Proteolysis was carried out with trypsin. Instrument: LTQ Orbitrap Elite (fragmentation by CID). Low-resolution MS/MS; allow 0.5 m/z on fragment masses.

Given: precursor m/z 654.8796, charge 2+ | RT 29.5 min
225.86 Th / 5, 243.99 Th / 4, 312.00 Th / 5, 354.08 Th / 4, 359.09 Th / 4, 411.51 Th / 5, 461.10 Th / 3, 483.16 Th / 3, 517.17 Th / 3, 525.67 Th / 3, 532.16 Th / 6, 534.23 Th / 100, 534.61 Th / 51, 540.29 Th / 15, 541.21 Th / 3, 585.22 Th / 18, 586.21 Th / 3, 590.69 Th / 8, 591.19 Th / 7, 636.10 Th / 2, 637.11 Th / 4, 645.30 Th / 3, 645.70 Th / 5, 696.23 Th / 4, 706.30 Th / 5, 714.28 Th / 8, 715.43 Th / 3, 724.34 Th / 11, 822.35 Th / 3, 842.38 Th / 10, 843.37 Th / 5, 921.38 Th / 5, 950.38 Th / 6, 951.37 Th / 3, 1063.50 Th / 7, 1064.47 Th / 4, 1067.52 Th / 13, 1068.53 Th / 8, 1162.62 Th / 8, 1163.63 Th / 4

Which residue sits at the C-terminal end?
The residue is lysine (K).

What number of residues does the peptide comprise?
Length: 12 residues.

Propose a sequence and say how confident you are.
* AGLPQKEPELVK (confidence 99%)

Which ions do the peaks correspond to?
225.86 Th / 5 none, 243.99 Th / 4 none, 312.00 Th / 5 none, 354.08 Th / 4 none, 359.09 Th / 4 y3, 411.51 Th / 5 none, 461.10 Th / 3 none, 483.16 Th / 3 none, 517.17 Th / 3 none, 525.67 Th / 3 none, 532.16 Th / 6 none, 534.23 Th / 100 y9++, 534.61 Th / 51 none, 540.29 Th / 15 none, 541.21 Th / 3 none, 585.22 Th / 18 y5, 586.21 Th / 3 y5 13C, 590.69 Th / 8 y10++, 591.19 Th / 7 none, 636.10 Th / 2 none, 637.11 Th / 4 none, 645.30 Th / 3 none, 645.70 Th / 5 none, 696.23 Th / 4 none, 706.30 Th / 5 b7-H2O, 714.28 Th / 8 y6, 715.43 Th / 3 y6 13C, 724.34 Th / 11 b7, 822.35 Th / 3 none, 842.38 Th / 10 y7, 843.37 Th / 5 y7 13C, 921.38 Th / 5 none, 950.38 Th / 6 b9, 951.37 Th / 3 b9 13C, 1063.50 Th / 7 b10, 1064.47 Th / 4 b10 13C, 1067.52 Th / 13 y9, 1068.53 Th / 8 y9 13C, 1162.62 Th / 8 b11 or y10-H2O, 1163.63 Th / 4 none

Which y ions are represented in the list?
y3, y5, y6, y7, y9 and y10.